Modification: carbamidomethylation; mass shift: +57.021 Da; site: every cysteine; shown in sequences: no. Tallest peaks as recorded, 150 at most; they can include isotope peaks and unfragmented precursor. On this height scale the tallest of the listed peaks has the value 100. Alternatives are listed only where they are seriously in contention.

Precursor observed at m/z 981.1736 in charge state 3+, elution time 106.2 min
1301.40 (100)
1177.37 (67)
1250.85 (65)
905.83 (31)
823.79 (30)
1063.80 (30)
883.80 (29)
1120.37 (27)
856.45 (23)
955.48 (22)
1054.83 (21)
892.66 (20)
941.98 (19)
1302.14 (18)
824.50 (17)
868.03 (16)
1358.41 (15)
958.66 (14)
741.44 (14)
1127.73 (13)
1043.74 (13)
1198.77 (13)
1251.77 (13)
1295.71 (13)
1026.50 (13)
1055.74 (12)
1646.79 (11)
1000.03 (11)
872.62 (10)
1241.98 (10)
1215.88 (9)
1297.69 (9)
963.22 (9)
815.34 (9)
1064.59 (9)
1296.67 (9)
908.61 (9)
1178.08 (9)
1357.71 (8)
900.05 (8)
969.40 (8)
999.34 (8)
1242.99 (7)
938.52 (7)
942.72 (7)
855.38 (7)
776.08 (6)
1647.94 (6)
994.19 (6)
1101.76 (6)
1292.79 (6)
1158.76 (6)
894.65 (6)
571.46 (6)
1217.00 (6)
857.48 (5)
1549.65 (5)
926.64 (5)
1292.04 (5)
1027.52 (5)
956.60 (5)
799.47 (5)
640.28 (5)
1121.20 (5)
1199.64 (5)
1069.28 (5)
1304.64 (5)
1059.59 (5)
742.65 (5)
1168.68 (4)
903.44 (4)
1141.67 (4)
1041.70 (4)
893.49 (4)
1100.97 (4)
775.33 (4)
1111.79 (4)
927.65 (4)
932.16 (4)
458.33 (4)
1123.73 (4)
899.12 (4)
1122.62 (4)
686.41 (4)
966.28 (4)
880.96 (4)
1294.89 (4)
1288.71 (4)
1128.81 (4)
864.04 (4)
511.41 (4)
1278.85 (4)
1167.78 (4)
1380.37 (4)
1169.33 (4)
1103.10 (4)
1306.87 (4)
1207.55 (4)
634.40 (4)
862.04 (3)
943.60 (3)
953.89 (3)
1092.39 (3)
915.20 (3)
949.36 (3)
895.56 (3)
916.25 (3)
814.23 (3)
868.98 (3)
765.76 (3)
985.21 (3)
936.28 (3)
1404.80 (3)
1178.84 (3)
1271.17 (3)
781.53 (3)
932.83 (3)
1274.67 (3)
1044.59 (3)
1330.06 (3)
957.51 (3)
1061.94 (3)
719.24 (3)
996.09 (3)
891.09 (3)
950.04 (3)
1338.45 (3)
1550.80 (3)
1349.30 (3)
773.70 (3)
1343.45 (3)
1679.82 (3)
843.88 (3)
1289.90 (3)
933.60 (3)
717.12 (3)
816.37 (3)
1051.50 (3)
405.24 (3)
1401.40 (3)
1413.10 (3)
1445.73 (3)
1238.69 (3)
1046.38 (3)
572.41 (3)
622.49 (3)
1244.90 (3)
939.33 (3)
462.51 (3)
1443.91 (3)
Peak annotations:
  511.41 y_5
  686.41 b_7-NH3
  741.44 y_7
  799.47 b_8-NH3
  823.79 y_16^2
  856.45 y_8
  857.48 y_8 13C
  868.03 y_24^3
  872.62 b_16^2
  892.66 y_17^2
  905.83 y_25^3
  941.98 y_18^2
  955.48 y_9
  956.60 y_9 13C
  958.66 b_18^2
  1026.50 y_10
  1027.52 y_10 13C
  1043.74 b_20^2
  1059.59 b_10
  1063.80 y_20^2
  1120.37 y_21^2
  1127.73 y_11
  1128.81 y_11 13C
  1177.37 y_22^2
  1198.77 y_12
  1199.64 y_12 13C
  1250.85 y_23^2
  1295.71 b_12
  1296.67 b_12 13C
  1297.69 y_13
  1301.40 y_24^2
  1357.71 y_25^2
  1646.79 y_16
  1647.94 y_16 13C
Assignment: AGVITFNLQDVHPHDVATAVDTEGVAVR[Label:13C(6)15N(4)] (confidence 99%)
Mods: a heavy SILAC label on R28; Molecular formula: C122[13C]6H203N33[15N]4O42; Share of listed intensity explained: 52%; From protein: Probable cysteine desulfurase (csd, P63518)

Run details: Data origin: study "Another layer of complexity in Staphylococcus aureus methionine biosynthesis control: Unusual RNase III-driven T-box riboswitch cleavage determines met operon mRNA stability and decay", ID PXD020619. In terms of species, the sample is from Staphylococcus aureus subsp. aureus str. Newman. The digest was prepared with trypsin. Peptides were fragmented with CID. Fragment tolerance: 0.5 m/z.